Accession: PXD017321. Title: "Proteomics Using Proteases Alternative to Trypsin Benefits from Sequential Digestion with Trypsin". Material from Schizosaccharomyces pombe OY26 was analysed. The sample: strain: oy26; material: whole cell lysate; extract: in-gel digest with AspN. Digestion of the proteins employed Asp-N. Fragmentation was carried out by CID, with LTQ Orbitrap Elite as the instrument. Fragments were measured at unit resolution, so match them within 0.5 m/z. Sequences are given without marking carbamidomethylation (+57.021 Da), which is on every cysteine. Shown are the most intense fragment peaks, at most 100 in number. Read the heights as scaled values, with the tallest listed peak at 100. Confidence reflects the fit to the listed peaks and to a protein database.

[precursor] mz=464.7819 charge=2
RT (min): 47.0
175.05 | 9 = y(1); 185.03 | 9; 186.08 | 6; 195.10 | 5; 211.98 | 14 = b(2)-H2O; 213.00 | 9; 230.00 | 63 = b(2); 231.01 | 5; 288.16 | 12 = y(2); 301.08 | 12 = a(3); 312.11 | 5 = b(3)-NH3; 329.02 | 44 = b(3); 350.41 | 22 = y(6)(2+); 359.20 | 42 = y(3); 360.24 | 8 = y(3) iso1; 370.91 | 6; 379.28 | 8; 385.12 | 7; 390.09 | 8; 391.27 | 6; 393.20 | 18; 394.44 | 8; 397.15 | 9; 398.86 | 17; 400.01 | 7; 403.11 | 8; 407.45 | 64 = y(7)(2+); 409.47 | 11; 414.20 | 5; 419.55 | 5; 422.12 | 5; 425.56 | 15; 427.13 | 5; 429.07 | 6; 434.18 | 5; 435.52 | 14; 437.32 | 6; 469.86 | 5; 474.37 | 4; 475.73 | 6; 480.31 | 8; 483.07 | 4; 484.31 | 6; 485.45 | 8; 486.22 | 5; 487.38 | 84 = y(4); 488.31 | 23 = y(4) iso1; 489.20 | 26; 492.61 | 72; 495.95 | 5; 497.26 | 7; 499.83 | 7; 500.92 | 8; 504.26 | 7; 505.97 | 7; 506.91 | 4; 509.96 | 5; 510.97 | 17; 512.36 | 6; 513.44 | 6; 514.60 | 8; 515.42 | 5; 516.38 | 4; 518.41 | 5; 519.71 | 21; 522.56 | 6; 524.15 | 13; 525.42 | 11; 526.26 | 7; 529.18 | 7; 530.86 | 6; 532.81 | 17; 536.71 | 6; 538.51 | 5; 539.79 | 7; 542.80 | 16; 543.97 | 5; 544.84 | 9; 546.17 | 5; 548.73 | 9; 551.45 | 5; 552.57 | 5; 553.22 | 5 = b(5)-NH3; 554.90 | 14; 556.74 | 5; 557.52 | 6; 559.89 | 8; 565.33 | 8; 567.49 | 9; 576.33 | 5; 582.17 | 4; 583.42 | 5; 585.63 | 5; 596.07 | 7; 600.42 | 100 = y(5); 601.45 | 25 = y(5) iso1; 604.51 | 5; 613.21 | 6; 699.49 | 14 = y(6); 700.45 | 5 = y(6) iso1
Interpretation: DNVIKAIR (confident)
Modified residues: none; Precursor error: -1.0 ppm; Matched intensity: 44%; Bonds covered: 7 of 7; Protein match: NAD-dependent malic enzyme (mae2, P40375); Position in protein: 230-237; Species: Schizosaccharomyces pombe; Observed mass: 927.549 Da; Specificity: one end was not made by the enzyme